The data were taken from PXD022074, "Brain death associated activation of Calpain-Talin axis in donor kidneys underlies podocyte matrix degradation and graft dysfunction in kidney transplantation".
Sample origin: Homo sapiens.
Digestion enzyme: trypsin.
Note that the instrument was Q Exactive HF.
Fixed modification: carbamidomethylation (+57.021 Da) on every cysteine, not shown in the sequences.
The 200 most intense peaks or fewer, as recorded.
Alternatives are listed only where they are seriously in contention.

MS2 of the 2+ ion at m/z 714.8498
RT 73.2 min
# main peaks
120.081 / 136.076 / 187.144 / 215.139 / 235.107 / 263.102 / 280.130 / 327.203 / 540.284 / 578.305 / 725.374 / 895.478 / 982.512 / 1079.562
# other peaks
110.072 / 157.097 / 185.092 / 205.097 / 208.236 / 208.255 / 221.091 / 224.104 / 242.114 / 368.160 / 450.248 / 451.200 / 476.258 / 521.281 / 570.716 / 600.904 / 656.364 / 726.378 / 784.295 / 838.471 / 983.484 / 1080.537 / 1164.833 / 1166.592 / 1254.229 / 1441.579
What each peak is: 450.248 y3 | 521.281 y4 | 578.305 y5 | 725.374 y6 | 895.478 y8 | 982.512 y9 | 1079.562 y10 | 540.284 y10^2 | 1166.592 y11 | 263.102 b2 | 235.107 a2 | 157.097 internal SP-CO | 185.092 internal SP | 205.097 internal FG | 224.104 internal PSG-H2O | 242.114 internal PSG | 120.081 imm(F) | 726.378 y6 13C
Candidate: DFSPSGIFGAFQR
Reliability: very strong
Bond coverage: 8 of 12
Protein: ATP synthase F(0) complex subunit f, mitochondrial (ATP5MF, P56134)
Protein positions: 34-46
Residues the ladder does not order: D1-F2, G6-I7, F11-R13